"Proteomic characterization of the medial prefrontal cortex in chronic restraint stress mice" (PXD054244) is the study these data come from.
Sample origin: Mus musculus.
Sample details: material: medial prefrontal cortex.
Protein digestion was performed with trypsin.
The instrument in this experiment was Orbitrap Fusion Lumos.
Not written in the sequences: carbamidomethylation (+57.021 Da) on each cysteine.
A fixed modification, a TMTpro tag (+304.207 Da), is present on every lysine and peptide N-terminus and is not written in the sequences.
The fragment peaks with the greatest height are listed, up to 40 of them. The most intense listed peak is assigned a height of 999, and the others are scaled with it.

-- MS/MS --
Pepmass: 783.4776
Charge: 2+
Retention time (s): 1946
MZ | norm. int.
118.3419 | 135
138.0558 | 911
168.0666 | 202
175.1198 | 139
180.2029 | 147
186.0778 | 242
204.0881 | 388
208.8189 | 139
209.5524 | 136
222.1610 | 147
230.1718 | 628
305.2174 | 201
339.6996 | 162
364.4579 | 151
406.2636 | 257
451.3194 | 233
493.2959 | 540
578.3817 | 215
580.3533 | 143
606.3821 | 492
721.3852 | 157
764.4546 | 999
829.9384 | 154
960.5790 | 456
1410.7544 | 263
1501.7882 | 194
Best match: TSIPVPSEK, probability 99%
Formula: C58[13C]14H122N12[15N]4O21
Theoretical neutral mass: 1564.9322 Da
Mass error: +5.4 ppm
Intensity explained: 45%
Backbone bonds with an ion: 6 of 8
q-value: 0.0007
Precursor neutral mass: 1564.941 Da
Order not fixed by the main ion series: P4-V5, P6-S7
Fragment matches: whole tag (305.2174); b1 (406.2636); y1 (451.3194); b2 (493.2959); a3 (578.3817); y2 (580.3533); b3 (606.3821); y4 (764.4546); y6 (960.5790)